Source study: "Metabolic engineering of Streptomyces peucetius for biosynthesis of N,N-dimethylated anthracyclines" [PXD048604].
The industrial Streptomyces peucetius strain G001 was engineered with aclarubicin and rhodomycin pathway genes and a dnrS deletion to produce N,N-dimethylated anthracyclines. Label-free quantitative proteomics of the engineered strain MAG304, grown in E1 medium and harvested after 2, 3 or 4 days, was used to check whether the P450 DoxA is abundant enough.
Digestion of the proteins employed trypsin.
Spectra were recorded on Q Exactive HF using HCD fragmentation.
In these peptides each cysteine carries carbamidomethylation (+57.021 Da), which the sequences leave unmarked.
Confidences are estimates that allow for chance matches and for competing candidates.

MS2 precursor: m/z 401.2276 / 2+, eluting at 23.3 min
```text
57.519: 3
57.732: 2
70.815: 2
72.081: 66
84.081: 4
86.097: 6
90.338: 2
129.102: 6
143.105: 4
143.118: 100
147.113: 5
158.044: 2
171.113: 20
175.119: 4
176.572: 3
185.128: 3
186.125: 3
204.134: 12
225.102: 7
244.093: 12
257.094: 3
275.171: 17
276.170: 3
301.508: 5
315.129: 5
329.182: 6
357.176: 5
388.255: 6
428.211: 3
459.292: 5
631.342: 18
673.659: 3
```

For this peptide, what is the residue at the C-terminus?
Lysine, written K.

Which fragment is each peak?
72.081 is immonium V, 84.081 is immonium K-NH3, 86.097 is immonium L/I, 129.102 is y1-H2O+, 143.118 is a2+, 147.113 is y1+, 171.113 is b2+, 185.128 is internal AL, 186.125 is y2-H2O+, 204.134 is y2+, 244.093 is internal GDA, 275.171 is y3+, 357.176 is internal GDAL, 388.255 is y4+, 459.292 is y5+, 631.342 is y7+

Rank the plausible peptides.
AVGDALAGK, probability 0.99

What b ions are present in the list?
b2.